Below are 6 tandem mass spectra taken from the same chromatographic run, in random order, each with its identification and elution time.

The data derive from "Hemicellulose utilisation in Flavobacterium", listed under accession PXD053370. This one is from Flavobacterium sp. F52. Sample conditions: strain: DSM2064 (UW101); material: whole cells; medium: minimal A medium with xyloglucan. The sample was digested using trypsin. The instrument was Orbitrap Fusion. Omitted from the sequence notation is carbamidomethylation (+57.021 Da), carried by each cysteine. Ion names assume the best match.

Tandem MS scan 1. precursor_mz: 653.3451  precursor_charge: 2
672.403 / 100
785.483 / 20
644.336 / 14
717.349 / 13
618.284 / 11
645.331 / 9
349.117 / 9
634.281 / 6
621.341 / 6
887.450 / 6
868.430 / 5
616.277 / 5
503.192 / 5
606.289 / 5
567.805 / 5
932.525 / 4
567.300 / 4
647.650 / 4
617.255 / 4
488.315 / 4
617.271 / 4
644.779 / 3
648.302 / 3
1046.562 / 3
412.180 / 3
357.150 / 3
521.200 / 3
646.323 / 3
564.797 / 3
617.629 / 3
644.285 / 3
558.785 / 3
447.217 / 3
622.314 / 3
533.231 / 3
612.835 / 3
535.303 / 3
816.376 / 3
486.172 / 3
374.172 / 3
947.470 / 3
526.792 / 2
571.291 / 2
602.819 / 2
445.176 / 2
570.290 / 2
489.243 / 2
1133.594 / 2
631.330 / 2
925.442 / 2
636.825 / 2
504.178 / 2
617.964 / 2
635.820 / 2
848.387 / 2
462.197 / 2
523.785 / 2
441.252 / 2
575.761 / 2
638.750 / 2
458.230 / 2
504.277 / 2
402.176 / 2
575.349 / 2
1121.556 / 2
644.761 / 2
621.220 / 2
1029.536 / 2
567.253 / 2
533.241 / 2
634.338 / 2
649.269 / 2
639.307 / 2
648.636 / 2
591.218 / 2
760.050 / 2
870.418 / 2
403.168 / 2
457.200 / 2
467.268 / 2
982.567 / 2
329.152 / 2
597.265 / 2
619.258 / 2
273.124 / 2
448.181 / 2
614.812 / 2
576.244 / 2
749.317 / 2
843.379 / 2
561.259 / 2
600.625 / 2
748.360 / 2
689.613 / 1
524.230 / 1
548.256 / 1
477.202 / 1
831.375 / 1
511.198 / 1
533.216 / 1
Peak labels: [(488.315, "y4"), (575.349, "y5 +S"), (672.403, "y6 +P"), (785.483, "y7 +L"), (932.525, "y8 +M(+15.99)"), (1046.562, "y9 +N"), (523.785, "y9^2+"), (1133.594, "y10 +S"), (567.300, "y10^2+"), (602.819, "y11^2+ +A"), (521.200, "b5"), (634.281, "b6 +L"), (982.567, "y9-CH4SO"), (1029.536, "y9-NH3"), (535.303, "y10-CH4SO^2+"), (558.785, "y10-NH3^2+"), (457.200, "b5-CH4SO"), (503.192, "b5-H2O"), (504.178, "b5-NH3"), (570.290, "b6-CH4SO"), (616.277, "b6-H2O"), (617.255, "b6-NH3"), (606.289, "a6"), (621.341, "p-CH4SO^2+"), (644.336, "p-H2O^2+"), (349.117, "internal SNM(+15.99)"), (462.197, "internal SNM(+15.99)L"), (567.805, "y10^2+ 13C")]
Proposed peptide: TASNM(+15.99)LPSTVIR
Certainty: high, 99%
RT: 24.0 min

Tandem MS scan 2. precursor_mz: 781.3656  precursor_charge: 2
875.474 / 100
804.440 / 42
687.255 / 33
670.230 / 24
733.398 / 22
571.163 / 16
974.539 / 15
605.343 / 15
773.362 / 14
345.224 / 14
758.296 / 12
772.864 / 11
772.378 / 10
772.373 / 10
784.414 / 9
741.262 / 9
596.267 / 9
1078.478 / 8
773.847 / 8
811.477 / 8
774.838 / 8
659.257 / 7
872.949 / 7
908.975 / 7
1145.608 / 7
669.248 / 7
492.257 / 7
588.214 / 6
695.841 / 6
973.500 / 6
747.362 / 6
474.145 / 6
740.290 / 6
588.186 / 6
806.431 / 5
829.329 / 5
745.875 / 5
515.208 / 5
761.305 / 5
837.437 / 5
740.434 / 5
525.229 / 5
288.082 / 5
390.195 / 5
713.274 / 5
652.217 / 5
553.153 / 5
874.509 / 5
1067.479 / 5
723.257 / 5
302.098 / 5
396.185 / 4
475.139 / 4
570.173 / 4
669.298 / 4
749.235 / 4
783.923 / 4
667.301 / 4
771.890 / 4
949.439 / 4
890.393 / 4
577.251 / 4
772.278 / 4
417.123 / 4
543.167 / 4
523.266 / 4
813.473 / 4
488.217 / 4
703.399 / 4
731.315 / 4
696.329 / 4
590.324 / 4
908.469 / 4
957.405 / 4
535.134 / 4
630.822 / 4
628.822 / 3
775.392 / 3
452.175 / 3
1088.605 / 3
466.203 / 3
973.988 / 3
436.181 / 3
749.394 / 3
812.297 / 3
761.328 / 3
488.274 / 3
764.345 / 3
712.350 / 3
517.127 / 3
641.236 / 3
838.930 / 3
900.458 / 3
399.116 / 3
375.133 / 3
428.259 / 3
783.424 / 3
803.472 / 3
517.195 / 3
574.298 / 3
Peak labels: [(345.224, "y3 +GIR"), (492.257, "y4 +M(+15.99)"), (605.343, "y5 +L"), (733.398, "y6 +Q"), (804.440, "y7 +A"), (875.474, "y8 +A"), (974.539, "y9 +V"), (1145.608, "y11 +GN"), (288.082, "b3 +GDD"), (417.123, "b4 +E"), (474.145, "b5 +G"), (588.186, "b6 +N"), (687.255, "b7 +V"), (758.296, "b8 +A"), (829.329, "b9 +A"), (428.259, "y4-CH4SO"), (740.434, "y7-CH4SO"), (811.477, "y8-CH4SO"), (628.822, "y12-H2O^2+"), (399.116, "b4-H2O"), (570.173, "b6-H2O"), (571.163, "b6-NH3"), (669.248, "b7-H2O"), (670.230, "b7-NH3"), (740.290, "b8-H2O"), (741.262, "b8-NH3"), (812.297, "b9-NH3"), (659.257, "a7"), (302.098, "internal DEG")]
Proposed peptide: GDDEGNVAAQLM(+15.99)GIR
Certainty: high, 99%
RT: 29.7 min

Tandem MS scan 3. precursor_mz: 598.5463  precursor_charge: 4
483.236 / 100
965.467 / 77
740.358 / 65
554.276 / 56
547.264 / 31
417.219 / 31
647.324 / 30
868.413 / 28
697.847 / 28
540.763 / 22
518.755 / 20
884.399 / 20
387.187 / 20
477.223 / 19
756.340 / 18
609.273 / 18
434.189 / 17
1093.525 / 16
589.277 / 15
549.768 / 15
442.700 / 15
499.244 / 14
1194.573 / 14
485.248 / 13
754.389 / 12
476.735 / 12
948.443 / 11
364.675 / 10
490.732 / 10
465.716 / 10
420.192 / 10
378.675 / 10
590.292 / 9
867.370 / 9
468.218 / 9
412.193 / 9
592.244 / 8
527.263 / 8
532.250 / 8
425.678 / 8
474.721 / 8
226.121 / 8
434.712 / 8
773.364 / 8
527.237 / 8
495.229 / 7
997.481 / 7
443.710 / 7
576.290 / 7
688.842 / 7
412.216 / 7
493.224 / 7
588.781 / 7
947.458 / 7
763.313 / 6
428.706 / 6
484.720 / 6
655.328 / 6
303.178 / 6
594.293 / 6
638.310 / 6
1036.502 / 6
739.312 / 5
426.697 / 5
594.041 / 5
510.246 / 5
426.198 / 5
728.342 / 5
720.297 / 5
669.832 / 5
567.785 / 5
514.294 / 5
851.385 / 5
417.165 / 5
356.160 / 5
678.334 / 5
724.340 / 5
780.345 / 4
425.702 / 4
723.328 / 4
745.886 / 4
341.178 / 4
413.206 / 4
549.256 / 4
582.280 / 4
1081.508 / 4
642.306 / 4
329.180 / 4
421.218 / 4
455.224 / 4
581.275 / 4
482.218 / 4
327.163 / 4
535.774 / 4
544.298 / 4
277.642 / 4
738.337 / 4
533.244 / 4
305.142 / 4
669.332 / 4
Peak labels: [(303.178, "y2 +QR"), (417.219, "y3 +N"), (554.276, "y4 +H"), (277.642, "y4^2+"), (740.358, "y5 +W"), (868.413, "y6 +Q"), (434.712, "y6^2+"), (965.467, "y7 +P"), (483.236, "y7^2+"), (1036.502, "y8 +A"), (518.755, "y8^2+"), (1093.525, "y9 +G"), (547.264, "y9^2+"), (1194.573, "y10 +T"), (647.324, "y11^2+ +V"), (697.847, "y12^2+ +T"), (754.389, "y13^2+ +L"), (495.229, "b4"), (609.273, "b5 +N"), (305.142, "b5^2+"), (756.340, "b6 +F"), (378.675, "b6^2+"), (884.399, "b7 +Q"), (442.700, "b7^2+"), (997.481, "b8 +L"), (499.244, "b8^2+"), (549.768, "b9^2+ +T"), (678.334, "b12^2+ +VTG"), (723.328, "y5-NH3"), (851.385, "y6-NH3"), (426.198, "y6-NH3^2+"), (948.443, "y7-NH3"), (474.721, "y7-NH3^2+"), (510.246, "y8-NH3^2+"), (588.781, "y10-H2O^2+"), (589.277, "y10-NH3^2+"), (688.842, "y12-H2O^2+"), (477.223, "b4-H2O"), (592.244, "b5-NH3"), (739.312, "b6-NH3"), (867.370, "b7-NH3"), (434.189, "b7-NH3^2+"), (490.732, "b8-NH3^2+"), (1081.508, "b9-NH3"), (540.763, "b9-H2O^2+"), (590.292, "b10-H2O^2+"), (669.332, "b12-H2O^2+"), (581.275, "a5"), (728.342, "a6"), (594.041, "p-H2O^4+"), (594.293, "p-NH3^4+"), (327.163, "internal TGAP"), (329.180, "internal VTGA"), (527.237, "internal HNFQ"), (549.256, "internal PQWH"), (426.697, "y6-NH3^2+ 13C"), (669.832, "b12-H2O^2+ 13C")]
Proposed peptide: NDKHNFQLTVTGAPQWHNQR
Certainty: high, 99%
RT: 25.1 min

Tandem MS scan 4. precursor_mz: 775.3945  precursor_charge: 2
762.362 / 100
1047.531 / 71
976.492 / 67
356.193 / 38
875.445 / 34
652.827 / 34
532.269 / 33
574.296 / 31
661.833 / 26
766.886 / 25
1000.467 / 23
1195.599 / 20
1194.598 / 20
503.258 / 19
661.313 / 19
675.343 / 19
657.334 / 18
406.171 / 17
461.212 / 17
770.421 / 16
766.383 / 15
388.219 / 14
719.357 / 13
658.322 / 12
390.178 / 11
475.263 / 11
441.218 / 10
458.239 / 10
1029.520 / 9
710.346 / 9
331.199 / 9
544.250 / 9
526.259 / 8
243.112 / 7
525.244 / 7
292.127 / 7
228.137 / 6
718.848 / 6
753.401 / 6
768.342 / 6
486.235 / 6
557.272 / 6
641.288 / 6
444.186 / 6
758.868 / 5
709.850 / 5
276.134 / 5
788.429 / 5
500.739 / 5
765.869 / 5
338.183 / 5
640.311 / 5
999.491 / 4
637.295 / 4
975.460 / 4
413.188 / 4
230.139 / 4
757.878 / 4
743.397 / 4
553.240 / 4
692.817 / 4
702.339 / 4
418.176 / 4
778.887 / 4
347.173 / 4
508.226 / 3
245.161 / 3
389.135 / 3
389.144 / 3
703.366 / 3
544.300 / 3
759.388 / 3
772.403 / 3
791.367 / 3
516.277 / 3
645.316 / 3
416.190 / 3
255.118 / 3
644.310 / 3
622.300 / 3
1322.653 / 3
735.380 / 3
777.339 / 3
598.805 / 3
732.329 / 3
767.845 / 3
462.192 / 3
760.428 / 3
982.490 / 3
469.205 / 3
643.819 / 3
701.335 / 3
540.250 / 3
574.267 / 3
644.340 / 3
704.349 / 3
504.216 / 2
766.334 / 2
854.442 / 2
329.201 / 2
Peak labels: [(331.199, "y3 +PSK"), (388.219, "y4 +G"), (532.269, "y6 +GS"), (661.313, "y7 +E"), (762.362, "y8 +T"), (875.445, "y9 +I"), (976.492, "y10 +T"), (1047.531, "y11 +A"), (1194.598, "y12 +F"), (1322.653, "y13 +Q"), (661.833, "y13^2+"), (718.848, "y14^2+ +N"), (228.137, "b2 +LN"), (356.193, "b3 +Q"), (503.258, "b4 +F"), (574.296, "b5 +A"), (675.343, "b6 +T"), (788.429, "b7 +I"), (1029.520, "y11-H2O"), (652.827, "y13-H2O^2+"), (709.850, "y14-H2O^2+"), (710.346, "y14-NH3^2+"), (338.183, "b3-H2O"), (486.235, "b4-NH3"), (557.272, "b5-NH3"), (657.334, "b6-H2O"), (658.322, "b6-NH3"), (770.421, "b7-H2O"), (475.263, "a4"), (766.383, "p-H2O^2+"), (766.886, "p-NH3^2+"), (276.134, "internal QF"), (347.173, "internal QFA"), (390.178, "internal NQF"), (461.212, "internal NQFA"), (1195.599, "y12 13C")]
Proposed peptide: LNQFATITEGSGPSK
Certainty: high, 99%
RT: 25.9 min

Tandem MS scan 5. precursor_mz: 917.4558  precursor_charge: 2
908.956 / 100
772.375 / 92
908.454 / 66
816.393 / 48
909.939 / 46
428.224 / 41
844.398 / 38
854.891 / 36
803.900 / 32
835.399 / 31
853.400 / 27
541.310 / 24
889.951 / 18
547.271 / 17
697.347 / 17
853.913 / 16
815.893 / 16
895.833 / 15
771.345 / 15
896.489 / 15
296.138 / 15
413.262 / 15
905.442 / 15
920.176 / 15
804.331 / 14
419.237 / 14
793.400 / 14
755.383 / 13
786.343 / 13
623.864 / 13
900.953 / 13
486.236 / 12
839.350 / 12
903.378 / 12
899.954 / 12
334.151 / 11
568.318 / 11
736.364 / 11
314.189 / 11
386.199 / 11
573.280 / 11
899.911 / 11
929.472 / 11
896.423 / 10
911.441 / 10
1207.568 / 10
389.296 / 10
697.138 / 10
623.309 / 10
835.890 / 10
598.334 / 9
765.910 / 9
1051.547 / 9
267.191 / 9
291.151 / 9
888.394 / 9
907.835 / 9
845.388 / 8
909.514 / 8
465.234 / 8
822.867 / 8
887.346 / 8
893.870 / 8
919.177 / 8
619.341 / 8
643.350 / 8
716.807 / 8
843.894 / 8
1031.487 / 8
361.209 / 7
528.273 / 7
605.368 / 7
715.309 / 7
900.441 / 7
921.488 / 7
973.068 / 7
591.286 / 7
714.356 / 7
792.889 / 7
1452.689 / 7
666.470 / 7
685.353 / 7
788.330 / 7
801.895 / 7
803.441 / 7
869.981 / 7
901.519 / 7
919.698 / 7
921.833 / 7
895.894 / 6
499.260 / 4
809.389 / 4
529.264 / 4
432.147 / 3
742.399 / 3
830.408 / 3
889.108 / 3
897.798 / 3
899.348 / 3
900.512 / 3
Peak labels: [(428.224, "y4"), (541.310, "y5 +I"), (685.353, "y7 +GS"), (742.399, "y8 +G"), (905.442, "y9 +Y"), (803.900, "y15^2+"), (568.318, "b5"), (830.408, "b7 +MM"), (929.472, "b8 +V"), (465.234, "b8^2+"), (772.375, "b14^2+"), (815.893, "b15^2+ +S"), (844.398, "b16^2+ +G"), (911.441, "b8-H2O"), (835.399, "b16-H2O^2+"), (835.890, "b16-NH3^2+"), (908.454, "p-H2O^2+"), (908.956, "p-NH3^2+")]
Proposed peptide: LNRPSMMVYGGSIHSGK
Certainty: high, 99%
RT: 22.0 min

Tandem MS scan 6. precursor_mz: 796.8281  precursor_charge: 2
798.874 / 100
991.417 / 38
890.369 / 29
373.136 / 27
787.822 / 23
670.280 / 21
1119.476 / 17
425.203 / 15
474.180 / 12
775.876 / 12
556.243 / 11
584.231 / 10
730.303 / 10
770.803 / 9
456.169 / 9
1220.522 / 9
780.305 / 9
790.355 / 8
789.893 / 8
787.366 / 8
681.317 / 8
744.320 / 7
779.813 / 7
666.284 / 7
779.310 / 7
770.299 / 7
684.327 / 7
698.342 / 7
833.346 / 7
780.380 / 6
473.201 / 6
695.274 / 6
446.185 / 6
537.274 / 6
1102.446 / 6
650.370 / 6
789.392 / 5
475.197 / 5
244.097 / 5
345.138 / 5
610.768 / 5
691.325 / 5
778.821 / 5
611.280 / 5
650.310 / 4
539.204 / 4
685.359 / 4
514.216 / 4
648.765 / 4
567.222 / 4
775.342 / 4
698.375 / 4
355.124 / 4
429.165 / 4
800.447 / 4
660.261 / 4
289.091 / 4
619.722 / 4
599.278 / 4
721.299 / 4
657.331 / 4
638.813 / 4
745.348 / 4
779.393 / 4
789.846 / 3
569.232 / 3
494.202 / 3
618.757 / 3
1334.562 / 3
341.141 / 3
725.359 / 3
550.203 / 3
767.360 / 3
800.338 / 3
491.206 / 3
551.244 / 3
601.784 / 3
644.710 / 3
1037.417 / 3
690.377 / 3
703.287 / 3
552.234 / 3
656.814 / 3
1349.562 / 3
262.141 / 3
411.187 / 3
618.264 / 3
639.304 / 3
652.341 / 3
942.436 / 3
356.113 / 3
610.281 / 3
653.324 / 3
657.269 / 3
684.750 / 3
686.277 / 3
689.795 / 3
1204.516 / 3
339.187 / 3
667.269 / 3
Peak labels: [(262.141, "y2 +DK"), (425.203, "y3 +Y"), (556.243, "y4 +M"), (670.280, "y5 +N"), (833.346, "y6 +Y"), (890.369, "y7 +G"), (991.417, "y8 +T"), (1119.476, "y9 +Q"), (1220.522, "y10 +T"), (610.768, "y10^2+"), (1349.562, "y11 +E"), (244.097, "b2 +DQ"), (373.136, "b3 +E"), (474.180, "b4 +T"), (703.287, "b6 +QT"), (1037.417, "b9 +GYN"), (1102.446, "y9-NH3"), (551.244, "y9-H2O^2+"), (666.284, "y11-H2O^2+"), (730.303, "y12-H2O^2+"), (355.124, "b3-H2O"), (356.113, "b3-NH3"), (456.169, "b4-H2O"), (584.231, "b5-H2O"), (345.138, "a3"), (446.185, "a4"), (787.822, "p-H2O^2+")]
Proposed peptide: DQETQTGYNMYDK
Certainty: high, 99%
RT: 19.1 min